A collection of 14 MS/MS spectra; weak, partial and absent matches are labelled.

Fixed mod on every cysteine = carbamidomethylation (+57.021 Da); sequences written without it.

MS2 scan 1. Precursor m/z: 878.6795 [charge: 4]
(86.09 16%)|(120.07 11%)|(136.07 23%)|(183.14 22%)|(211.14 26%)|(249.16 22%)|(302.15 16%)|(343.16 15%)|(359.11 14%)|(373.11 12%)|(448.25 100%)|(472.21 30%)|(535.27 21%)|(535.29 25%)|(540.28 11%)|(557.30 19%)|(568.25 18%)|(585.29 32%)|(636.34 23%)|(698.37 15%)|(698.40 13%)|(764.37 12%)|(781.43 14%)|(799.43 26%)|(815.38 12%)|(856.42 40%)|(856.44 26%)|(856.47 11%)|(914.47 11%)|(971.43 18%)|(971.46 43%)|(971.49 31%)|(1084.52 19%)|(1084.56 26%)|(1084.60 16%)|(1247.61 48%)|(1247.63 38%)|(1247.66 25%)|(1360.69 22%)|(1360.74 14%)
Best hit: IEDNLITFVCETATSSCPLIYLDGYTSPGFK (90%)
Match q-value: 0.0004
Peak labels:
m/z 448.25: y4
m/z 1247.61: y11
m/z 971.46: y9
m/z 856.42: y8
m/z 585.29: b5
m/z 472.21: b4
m/z 799.43: b7
m/z 535.29: y5
m/z 636.34: y6
m/z 1360.69: y12
m/z 1084.52: y10
m/z 557.30: a5
m/z 568.25: b5-17
m/z 698.37: b6
m/z 343.16: int(DNL)

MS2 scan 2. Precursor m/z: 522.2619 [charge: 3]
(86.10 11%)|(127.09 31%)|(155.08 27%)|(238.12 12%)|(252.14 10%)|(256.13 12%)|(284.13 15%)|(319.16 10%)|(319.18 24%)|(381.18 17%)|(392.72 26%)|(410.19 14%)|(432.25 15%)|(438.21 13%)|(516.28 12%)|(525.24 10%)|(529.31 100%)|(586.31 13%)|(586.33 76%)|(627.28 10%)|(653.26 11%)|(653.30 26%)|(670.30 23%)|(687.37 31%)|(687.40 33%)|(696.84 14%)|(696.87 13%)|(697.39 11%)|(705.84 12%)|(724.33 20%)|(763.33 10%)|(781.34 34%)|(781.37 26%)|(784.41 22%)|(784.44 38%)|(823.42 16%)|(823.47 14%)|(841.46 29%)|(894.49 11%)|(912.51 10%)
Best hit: GPPGESGAAGPTGPIGSR (99%)
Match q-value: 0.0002
Peak labels:
m/z 529.31: y5
m/z 586.33: y6
m/z 784.44: y8
m/z 781.34: b10
m/z 127.09: a2
m/z 687.37: y7
m/z 841.46: y9
m/z 155.08: b2
m/z 653.30: b8
m/z 392.72: y8^2+
m/z 319.18: y3
m/z 724.33: b9
m/z 381.18: int(PPGE)
m/z 284.13: int(PGE)
m/z 432.25: y4
m/z 696.84: y16-18^2+
m/z 256.13: int(GPT)
m/z 705.84: y16^2+
m/z 238.12: int(GPT-18)
m/z 86.10: L/I immonium
m/z 894.49: y10-18
m/z 525.24: b6
m/z 763.33: b10-18
m/z 252.14: b3

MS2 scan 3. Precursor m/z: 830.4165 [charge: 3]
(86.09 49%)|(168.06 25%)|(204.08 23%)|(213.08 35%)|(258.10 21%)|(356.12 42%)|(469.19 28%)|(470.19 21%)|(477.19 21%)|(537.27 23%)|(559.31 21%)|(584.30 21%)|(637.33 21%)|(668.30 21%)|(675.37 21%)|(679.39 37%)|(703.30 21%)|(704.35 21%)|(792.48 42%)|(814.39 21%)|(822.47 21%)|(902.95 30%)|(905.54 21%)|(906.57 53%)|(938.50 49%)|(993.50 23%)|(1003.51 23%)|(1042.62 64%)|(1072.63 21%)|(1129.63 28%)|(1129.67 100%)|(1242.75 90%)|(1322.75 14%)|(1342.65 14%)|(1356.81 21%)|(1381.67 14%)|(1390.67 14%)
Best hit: QEDLEACCQLLSHILEVLYR (90%)
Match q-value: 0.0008
Peak labels:
m/z 1242.75: y10
m/z 1042.62: y8
m/z 356.12: b3-17
m/z 792.48: y6
m/z 679.39: y5
m/z 469.19: b4-17
m/z 1129.63: y9
m/z 993.50: y16-18^2+
m/z 905.54: y7
m/z 668.30: b6-18
m/z 822.47: y13^2+

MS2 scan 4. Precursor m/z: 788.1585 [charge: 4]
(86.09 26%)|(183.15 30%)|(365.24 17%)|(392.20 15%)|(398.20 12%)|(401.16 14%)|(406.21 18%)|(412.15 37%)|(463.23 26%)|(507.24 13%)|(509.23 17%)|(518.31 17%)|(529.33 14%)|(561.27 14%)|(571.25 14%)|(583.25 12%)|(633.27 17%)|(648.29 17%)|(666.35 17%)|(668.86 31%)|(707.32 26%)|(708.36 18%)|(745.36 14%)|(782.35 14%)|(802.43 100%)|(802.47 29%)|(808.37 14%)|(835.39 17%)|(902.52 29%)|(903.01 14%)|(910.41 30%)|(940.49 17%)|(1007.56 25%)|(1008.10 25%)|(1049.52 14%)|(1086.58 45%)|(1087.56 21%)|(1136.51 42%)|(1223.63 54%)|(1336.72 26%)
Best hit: GGGGGGSPGPTAGPEPLSLPGILHFIQHEWAR (60%)
Peak labels:
m/z 802.43: y13^2+
m/z 1223.63: y9
m/z 1086.58: y8
m/z 1136.51: b15
m/z 668.86: y10^2+
m/z 910.41: b13
m/z 1336.72: y10
m/z 1007.56: y17^2+
m/z 518.31: int(PGILH)
m/z 835.39: b12-18
m/z 561.27: y4
m/z 782.35: b11

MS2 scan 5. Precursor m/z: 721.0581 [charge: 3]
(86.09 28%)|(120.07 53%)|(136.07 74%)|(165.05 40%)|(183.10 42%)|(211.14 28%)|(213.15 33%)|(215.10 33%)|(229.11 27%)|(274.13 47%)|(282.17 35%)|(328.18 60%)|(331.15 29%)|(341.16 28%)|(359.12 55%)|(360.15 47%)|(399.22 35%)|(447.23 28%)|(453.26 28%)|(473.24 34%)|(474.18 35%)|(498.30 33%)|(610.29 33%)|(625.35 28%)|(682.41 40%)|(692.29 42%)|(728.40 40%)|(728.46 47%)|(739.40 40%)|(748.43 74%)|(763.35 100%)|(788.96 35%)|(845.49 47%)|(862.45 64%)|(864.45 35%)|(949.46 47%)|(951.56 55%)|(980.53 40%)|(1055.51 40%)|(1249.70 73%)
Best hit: DQDILDLVGVLHDPETLLR (60%)
Peak labels:
m/z 1249.70: y11
m/z 359.12: b3
m/z 845.49: y15^2+
m/z 980.53: y8
m/z 625.35: y11^2+

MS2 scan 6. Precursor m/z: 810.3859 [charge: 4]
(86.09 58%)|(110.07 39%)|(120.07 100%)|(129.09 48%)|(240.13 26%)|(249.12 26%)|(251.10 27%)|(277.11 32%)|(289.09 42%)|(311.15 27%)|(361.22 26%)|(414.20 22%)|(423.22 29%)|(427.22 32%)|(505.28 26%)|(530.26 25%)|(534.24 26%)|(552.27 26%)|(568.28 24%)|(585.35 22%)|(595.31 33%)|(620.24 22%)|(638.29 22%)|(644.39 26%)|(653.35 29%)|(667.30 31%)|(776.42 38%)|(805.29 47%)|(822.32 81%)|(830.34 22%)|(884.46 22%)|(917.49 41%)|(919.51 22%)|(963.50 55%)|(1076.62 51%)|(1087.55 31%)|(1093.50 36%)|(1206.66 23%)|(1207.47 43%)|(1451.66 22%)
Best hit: KLPGYTDAALQEAQEIFGVDFDYDEFEK (60%)
Peak labels:
m/z 1207.47: y9
m/z 667.30: y5
m/z 423.22: y3
m/z 552.27: y4
m/z 830.34: y6

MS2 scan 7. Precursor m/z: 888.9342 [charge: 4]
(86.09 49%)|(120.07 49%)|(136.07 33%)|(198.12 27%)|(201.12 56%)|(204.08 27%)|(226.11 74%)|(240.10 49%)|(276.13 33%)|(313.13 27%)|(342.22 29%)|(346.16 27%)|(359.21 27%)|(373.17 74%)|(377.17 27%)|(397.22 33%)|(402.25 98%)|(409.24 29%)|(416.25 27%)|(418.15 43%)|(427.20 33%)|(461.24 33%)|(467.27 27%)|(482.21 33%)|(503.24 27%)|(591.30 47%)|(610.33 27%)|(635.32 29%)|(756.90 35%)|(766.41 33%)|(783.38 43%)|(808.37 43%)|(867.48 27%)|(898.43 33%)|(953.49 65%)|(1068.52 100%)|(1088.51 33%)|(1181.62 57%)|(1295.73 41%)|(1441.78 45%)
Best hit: FAPQFSGYQQQDCQELLAFLLDGLHEDLNR (60%)
Peak labels:
m/z 1068.52: y9
m/z 402.25: y3
m/z 953.49: y8
m/z 591.30: b5
m/z 783.38: y6
m/z 756.90: y13^2+
m/z 898.43: b8
m/z 427.20: b4-17

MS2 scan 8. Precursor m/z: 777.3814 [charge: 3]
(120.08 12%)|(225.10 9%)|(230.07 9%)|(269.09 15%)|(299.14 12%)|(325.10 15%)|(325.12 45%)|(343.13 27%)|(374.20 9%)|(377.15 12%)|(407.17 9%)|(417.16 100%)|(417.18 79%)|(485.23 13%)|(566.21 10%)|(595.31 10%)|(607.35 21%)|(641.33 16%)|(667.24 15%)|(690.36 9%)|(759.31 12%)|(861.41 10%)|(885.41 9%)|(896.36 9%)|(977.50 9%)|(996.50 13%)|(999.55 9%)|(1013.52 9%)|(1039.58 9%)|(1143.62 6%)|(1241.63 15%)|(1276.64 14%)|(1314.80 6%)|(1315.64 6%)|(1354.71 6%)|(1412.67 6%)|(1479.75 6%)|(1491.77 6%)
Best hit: NDFAFMLHLIDQYDPLYSK (90%)
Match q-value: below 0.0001
Peak labels:
m/z 607.35: y5
m/z 1241.63: y10
m/z 996.50: y8-17
m/z 377.15: b3
m/z 977.50: y16^2+
m/z 1013.52: y8
m/z 1491.77: y12
m/z 1354.71: y11

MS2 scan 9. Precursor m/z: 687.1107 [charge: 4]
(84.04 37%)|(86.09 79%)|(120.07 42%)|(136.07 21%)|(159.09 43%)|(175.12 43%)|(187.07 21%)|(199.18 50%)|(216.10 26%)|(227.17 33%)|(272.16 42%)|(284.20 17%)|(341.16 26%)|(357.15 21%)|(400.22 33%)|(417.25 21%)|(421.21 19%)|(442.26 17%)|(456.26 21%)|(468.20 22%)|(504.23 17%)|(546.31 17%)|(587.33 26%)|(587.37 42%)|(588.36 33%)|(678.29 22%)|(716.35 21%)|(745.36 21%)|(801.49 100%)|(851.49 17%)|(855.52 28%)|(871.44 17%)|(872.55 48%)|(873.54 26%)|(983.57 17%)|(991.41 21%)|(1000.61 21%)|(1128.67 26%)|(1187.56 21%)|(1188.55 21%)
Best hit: IINTEQYMHSLTWQQALTGLLER (90%)
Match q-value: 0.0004
Peak labels:
m/z 801.49: y7
m/z 199.18: a2
m/z 175.12: y1
m/z 272.16: int(LTG)
m/z 400.22: y3-17
m/z 227.17: b2
m/z 716.35: b12^2+
m/z 417.25: y3
m/z 442.26: b4
m/z 284.20: int(GLL)

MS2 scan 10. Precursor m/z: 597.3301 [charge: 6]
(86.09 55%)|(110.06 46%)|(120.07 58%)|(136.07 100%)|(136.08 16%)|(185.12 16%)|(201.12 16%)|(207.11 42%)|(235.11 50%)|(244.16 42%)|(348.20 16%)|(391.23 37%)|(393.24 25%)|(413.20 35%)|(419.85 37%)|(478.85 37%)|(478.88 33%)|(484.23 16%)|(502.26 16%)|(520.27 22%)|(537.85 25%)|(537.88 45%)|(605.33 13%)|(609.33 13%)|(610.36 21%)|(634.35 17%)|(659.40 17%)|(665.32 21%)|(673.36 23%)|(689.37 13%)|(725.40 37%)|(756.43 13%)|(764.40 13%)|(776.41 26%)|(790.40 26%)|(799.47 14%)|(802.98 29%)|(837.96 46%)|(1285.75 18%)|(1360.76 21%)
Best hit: YALLPHLYTLFHQAHVAGETVARPLFLEFPK (60%)
Peak labels:
m/z 837.96: y15^2+
m/z 244.16: y2
m/z 391.23: y3
m/z 520.27: y4
m/z 136.08: Y immonium
m/z 348.20: b6^2+
m/z 502.26: y4-18

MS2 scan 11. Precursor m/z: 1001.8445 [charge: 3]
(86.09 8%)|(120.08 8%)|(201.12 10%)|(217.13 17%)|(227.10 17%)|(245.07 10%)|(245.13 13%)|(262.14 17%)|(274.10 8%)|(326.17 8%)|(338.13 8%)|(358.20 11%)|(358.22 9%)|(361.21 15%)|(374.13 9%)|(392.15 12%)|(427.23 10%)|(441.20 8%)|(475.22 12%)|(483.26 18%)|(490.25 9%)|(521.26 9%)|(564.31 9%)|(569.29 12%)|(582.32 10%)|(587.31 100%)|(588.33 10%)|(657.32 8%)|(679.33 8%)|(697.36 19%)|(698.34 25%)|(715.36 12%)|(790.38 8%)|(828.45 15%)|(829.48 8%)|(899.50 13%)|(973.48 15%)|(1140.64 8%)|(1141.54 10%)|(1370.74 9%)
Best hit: ETPFLSNPGTNLVFEDEITALQPEVDK (90%)
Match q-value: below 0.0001
Peak labels:
m/z 587.31: y5
m/z 698.34: y6-17
m/z 697.36: y6-18
m/z 262.14: y2
m/z 828.45: y7
m/z 361.21: y3
m/z 899.50: y8
m/z 475.22: b4
m/z 569.29: y5-18
m/z 715.36: y6
m/z 1141.54: b11-17
m/z 582.32: int(PGTNLV)
m/z 358.22: int(PFL)
m/z 490.25: y4
m/z 657.32: b6-18
m/z 326.17: int(PEV)

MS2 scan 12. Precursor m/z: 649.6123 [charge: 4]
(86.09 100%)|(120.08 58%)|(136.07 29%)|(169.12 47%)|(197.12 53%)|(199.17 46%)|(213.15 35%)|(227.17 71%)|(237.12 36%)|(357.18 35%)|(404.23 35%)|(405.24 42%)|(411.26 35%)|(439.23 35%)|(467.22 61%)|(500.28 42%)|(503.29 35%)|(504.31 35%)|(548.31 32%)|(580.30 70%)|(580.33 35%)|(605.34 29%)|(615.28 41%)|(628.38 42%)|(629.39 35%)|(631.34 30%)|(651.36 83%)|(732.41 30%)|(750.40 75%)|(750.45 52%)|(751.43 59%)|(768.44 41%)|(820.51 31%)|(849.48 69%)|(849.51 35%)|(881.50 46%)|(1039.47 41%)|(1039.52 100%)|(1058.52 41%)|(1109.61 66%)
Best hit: TDLHLAVVPVLTALISYHNYLDK (60%)
Peak labels:
m/z 750.40: b7
m/z 580.30: b5
m/z 849.48: b8
m/z 467.22: b4
m/z 1039.47: y8
m/z 136.07: Y immonium

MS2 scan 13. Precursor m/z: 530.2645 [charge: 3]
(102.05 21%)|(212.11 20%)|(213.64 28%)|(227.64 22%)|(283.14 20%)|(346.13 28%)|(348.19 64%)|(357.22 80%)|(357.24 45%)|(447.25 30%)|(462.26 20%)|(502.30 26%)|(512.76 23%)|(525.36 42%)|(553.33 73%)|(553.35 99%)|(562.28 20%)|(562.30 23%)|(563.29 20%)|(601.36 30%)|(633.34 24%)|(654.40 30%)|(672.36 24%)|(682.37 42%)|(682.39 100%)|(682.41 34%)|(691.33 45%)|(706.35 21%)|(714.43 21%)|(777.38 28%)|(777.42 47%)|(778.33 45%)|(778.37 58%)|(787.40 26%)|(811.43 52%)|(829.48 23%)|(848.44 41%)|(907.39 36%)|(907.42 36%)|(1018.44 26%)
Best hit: RISPVEESEDVSNK (99%)
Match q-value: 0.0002
Peak labels:
m/z 682.39: b6
m/z 553.35: b5
m/z 357.22: b3
m/z 348.19: y3
m/z 811.43: b7
m/z 691.33: y6
m/z 907.39: y8
m/z 447.25: y4
m/z 346.13: int(EES)
m/z 1018.44: y9-18
m/z 227.64: b4^2+
m/z 102.05: E immonium
m/z 562.28: y5

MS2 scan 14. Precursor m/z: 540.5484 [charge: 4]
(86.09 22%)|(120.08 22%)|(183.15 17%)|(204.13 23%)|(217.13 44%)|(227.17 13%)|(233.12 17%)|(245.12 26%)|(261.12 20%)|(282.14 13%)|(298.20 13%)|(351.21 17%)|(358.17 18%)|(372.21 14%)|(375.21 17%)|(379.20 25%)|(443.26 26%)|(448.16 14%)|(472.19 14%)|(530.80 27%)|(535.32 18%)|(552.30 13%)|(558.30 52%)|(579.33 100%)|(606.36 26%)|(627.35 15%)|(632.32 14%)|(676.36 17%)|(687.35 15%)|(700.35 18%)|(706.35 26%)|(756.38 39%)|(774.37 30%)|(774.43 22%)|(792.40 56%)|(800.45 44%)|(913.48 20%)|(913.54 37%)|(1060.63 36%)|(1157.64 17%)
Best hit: SPPYIFSPIPFLGHAIAFGK (99%)
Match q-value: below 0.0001
Peak labels:
m/z 579.33: y11^2+
m/z 792.40: b7
m/z 800.45: y8
m/z 913.54: y9
m/z 774.37: b7-18
m/z 530.80: y10^2+
m/z 606.36: y6
m/z 204.13: y2
m/z 120.08: F immonium
m/z 261.12: int(PY)
m/z 535.32: y5
m/z 351.21: y3
m/z 1157.64: y11
m/z 627.35: y12-17^2+
m/z 687.35: b6-18
m/z 372.21: y7^2+
m/z 282.14: b3

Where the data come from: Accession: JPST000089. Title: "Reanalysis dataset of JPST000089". The sample under study is from Homo sapiens. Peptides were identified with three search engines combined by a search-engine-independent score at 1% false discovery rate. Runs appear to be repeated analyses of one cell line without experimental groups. Digested with trypsin. Mass spectrometer: TripleTOF 5600.